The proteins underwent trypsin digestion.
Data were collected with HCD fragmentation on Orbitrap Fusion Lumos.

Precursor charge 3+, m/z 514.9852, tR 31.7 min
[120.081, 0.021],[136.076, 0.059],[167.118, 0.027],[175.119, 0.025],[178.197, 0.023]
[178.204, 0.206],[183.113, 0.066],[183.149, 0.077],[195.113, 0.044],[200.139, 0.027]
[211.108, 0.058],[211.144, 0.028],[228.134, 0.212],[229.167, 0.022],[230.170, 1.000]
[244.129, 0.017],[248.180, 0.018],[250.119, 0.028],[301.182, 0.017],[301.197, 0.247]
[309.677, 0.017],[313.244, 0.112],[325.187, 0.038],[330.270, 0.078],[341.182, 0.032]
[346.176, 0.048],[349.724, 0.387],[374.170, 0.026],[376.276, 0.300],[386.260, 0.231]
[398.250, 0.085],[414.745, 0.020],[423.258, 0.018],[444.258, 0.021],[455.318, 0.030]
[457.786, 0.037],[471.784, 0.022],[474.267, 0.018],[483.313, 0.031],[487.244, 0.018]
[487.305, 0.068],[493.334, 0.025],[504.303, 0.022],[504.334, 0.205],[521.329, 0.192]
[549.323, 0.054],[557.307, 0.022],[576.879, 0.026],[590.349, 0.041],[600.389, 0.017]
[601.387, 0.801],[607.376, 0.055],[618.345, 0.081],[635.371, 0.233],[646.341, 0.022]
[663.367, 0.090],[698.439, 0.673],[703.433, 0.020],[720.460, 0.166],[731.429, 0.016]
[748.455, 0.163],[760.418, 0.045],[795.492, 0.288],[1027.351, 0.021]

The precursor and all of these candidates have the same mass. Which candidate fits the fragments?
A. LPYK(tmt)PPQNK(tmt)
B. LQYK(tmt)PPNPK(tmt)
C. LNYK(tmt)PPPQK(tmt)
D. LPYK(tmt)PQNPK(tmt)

Option C, LNYK(tmt)PPPQK(tmt).

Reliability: confident, 99%
Assigned peaks:
230.170  intact tag
601.387  y3
698.439  y4
349.724  y4^2+
376.276  y1
795.492  y5
301.197  y3^2+
635.371  int(NYK(tmt))
228.134  b2
504.334  y2
521.329  int(YK(tmt))
720.460  a4
748.455  b4
398.250  y5^2+
487.305  y2-NH3
136.076  imm Y
211.108  b2-NH3
195.113  int(PP)
455.318  int(K(tmt)P)
167.118  int(PP-CO)
200.139  a2
374.170  b3-NH3
576.879  y6^2+
493.334  int(YK(tmt)-CO)
471.784  b6^2+
414.745  b5-NH3^2+
423.258  b5^2+
731.429  b4-NH3